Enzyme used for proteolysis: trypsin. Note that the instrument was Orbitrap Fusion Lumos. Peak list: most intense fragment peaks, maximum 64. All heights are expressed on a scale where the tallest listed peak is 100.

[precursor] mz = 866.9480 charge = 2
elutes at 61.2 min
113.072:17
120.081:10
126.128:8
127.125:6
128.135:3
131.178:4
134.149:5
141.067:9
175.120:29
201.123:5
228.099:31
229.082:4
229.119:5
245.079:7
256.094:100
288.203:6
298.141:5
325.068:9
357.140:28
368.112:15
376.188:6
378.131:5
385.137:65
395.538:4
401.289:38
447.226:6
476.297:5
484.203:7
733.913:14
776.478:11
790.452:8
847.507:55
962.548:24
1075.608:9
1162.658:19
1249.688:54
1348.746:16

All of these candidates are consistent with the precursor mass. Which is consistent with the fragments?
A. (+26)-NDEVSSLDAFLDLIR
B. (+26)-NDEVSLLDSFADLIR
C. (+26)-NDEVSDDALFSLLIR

(+26)-NDEVSSLDAFLDLIR, labeled A. The counts of b and y ions that match are 14 for A, 10 for B and 10 for C.

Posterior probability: 85%
Labelled peaks:
b_2	256.094
b_3	385.137
y_7	847.507
y_11	1249.688
y_3	401.289
a_2	228.099
y_1	175.120
a_3	357.140
y_8	962.548
y_10	1162.658
a_1	113.072
y_12	1348.746
b_3-NH3	368.112
y_6	776.478
imm F	120.081
y_9	1075.608
b_1	141.067
b_4	484.203
int DE	245.079
int FLD	376.188
int LDAF	447.226
y_2	288.203
int EV	229.119
int SL	201.123